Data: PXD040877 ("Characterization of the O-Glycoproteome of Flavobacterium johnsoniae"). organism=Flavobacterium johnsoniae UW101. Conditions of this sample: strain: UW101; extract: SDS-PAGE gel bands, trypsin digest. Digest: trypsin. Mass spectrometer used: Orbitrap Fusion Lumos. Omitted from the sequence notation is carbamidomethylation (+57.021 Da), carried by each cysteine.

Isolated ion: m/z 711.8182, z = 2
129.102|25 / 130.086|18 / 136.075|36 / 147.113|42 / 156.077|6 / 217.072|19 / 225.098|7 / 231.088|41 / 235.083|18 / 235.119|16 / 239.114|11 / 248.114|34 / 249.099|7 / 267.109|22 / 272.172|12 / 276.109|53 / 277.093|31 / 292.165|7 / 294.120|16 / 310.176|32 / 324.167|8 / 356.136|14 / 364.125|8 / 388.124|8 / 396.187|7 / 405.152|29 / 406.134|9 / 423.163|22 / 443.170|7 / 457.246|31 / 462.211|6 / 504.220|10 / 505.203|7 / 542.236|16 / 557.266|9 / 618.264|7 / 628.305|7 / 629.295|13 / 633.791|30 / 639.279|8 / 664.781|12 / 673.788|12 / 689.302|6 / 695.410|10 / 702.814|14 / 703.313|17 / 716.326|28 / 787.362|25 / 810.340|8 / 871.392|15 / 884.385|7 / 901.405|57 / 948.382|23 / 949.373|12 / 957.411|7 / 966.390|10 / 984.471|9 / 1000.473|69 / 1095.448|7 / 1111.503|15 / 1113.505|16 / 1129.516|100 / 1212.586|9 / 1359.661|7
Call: (ac)-NHEVNASGDFYK
ID confidence: fairly high
Matched intensity: 71% | Bond coverage: 10 of 11 | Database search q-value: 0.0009 | Organism: Flavobacterium johnsoniae | Precursor neutral mass: 1421.622 Da | Order not fixed by the main ion series: G8-D9
Explained peaks: y(1)-H2O = 129.102; y(1)-NH3 = 130.086; imm(Y) = 136.075; y(1) = 147.113; int(HE-CO) = 239.114; int(HE-H2O) = 249.099; int(HE) = 267.109; b(2)-H2O = 276.109; b(2)-NH3 = 277.093; y(2)-H2O = 292.165; b(2) = 294.120; y(2) = 310.176; b(3)-H2O = 405.152; b(3)-NH3 = 406.134; b(3) = 423.163; y(3) = 457.246; b(4)-H2O = 504.220; b(4)-NH3 = 505.203; b(5)-H2O = 618.264; y(5) = 629.295; y(11)²⁺ = 633.791; b(6)-H2O = 689.302; prec-H2O²⁺ = 702.814; prec-H2O²⁺+i = 703.313; y(6) = 716.326; y(7) = 787.362; y(8)-NH3 = 884.385; y(8) = 901.405; b(9)-H2O = 948.382; b(9)-NH3 = 949.373; b(9) = 966.390; y(9) = 1000.473; b(10)-H2O = 1095.448; y(10)-H2O = 1111.503; y(10) = 1129.516